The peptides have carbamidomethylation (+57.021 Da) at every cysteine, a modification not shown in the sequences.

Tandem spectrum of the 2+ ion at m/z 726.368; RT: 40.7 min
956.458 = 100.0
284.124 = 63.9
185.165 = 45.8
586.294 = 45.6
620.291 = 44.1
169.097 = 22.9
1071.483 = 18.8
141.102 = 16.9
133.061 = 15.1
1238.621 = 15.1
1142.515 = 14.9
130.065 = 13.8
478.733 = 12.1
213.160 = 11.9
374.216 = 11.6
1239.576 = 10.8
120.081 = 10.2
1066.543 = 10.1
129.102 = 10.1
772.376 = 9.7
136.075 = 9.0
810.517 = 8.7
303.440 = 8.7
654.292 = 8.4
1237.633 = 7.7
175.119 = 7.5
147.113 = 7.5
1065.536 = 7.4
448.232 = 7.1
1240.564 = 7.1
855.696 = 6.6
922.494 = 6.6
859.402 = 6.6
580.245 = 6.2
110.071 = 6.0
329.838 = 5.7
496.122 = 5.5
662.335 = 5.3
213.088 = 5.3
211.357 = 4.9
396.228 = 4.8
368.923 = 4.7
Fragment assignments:
  175.12 y1 +R
  374.22 y3 +QA
  586.29 y5 +PD
  772.38 y6 +W
  859.40 y7 +S
  956.46 y8 +P
  478.73 y8^2
  1071.48 y9 +D
  1142.52 y10 +A
  1239.58 y11 +P
  620.29 y11^2
  213.16 b2 +LV
  185.17 a2
  141.10 internal PA-28
  169.10 internal PA
  213.09 internal DP
  284.12 internal PAD
  654.29 internal PADPSW
First choice: LVPADPSWPDQAR
How sure: 0.99
Formula: C65H98N18O20; Theoretical neutral mass: 1450.7205 Da; Cleavages seen: 9 of 12; Protein: Dephospho-CoA kinase (coaE, P9WPA3); Protein positions: 213-225

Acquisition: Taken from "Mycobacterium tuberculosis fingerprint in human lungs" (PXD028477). Organisms in this study: Homo sapiens and Mycobacterium tuberculosis H37Rv. Sample conditions: material: exhaled breath condensate; extract: total protein, trypsin digest. The protein sample was treated with trypsin for digestion. Instrument used: Q Exactive HF-X.